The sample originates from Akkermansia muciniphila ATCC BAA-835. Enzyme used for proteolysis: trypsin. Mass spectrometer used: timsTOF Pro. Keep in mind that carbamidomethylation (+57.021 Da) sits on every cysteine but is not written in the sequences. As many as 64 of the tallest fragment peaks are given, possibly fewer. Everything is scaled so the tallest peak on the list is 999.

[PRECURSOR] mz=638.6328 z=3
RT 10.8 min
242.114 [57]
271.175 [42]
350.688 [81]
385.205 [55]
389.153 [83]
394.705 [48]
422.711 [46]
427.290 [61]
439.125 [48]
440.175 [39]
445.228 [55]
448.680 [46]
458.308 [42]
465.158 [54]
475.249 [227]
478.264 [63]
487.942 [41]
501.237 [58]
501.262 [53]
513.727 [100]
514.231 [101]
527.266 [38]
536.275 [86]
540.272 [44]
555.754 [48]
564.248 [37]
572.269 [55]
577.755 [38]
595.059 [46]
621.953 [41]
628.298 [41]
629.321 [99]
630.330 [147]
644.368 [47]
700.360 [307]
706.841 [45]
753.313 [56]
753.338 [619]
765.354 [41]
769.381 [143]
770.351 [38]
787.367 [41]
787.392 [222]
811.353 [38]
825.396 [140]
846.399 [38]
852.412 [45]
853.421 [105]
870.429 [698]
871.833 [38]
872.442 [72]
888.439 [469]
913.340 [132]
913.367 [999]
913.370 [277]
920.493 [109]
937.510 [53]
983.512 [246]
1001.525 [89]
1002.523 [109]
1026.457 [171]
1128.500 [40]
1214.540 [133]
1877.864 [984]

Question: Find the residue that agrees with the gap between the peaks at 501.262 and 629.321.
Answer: They sit 128.059 apart, and that matches glutamine (Q) (residue mass 128.059).

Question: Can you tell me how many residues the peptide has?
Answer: 17 residues.

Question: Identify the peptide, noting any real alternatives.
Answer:
1. KAATEQASTICDYAQEK (high, 99%)

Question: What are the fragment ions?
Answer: 870.429 b9-H2O, 753.338 y6, 888.439 b9, 700.360 b7, 913.370 y7, 983.512 b10-H2O, 475.249 y4, 787.392 b8, 1026.457 y8, 769.381 b8-H2O, 1214.540 y10, 1002.523 b10 M+1, 514.231 y8++ M+1, 513.727 y8++, 629.321 b6, 1001.525 b10, 350.688 b7++, 572.269 b11-H2O++, 501.262 b5, 439.125 internal CDY, 448.680 y7-NH3++, 271.175 b3, 811.353 b15-NH3++, 564.248 y9++

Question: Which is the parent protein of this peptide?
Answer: DUF883 domain-containing protein (Amuc_0162, B2ULW2), residues 48 to 64.